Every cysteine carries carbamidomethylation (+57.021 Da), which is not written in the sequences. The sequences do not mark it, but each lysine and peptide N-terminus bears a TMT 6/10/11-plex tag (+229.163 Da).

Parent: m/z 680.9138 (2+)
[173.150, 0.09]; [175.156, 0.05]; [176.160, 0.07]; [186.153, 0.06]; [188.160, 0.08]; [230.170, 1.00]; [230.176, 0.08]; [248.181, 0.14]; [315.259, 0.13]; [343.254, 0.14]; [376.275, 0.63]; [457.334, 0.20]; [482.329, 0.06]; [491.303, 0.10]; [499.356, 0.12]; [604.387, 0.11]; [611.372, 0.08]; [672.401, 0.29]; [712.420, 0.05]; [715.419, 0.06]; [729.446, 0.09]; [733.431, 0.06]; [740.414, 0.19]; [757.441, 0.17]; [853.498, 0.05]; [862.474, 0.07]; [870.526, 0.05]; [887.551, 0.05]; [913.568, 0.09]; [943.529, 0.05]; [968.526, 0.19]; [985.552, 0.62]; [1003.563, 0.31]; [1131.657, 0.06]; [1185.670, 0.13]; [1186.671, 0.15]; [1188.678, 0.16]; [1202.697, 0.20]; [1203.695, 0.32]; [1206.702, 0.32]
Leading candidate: IREEIDK
Confidence: high, 99%
Not ruled out: none in contention
Modifications: only the fixed ones
Measured neutral mass: 1359.813 Da
Order taken from the database: none
Peak labels: y1 +K at 376.275 | y2 +D at 491.303 | y3 +I at 604.387 | y4 +E at 733.431 | y5 +E at 862.474 | b1 +I at 343.254 | b2 +R at 499.356 | b4 +EE at 757.441 | b5 +I at 870.526 | b6 +D at 985.552 | y4-H2O at 715.419 | b2-NH3 at 482.329 | b3-NH3 at 611.372 | b4-NH3 at 740.414 | b5-NH3 at 853.498 | b6-NH3 at 968.526 | a1 at 315.259 | a4 at 729.446 | prec-NH3^2 at 672.401 | intact tag at 230.170

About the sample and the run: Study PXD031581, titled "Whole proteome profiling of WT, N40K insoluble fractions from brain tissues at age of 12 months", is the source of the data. Sample species: Mus musculus. Cleaved with trypsin. Data were collected with HCD fragmentation on Q Exactive HF.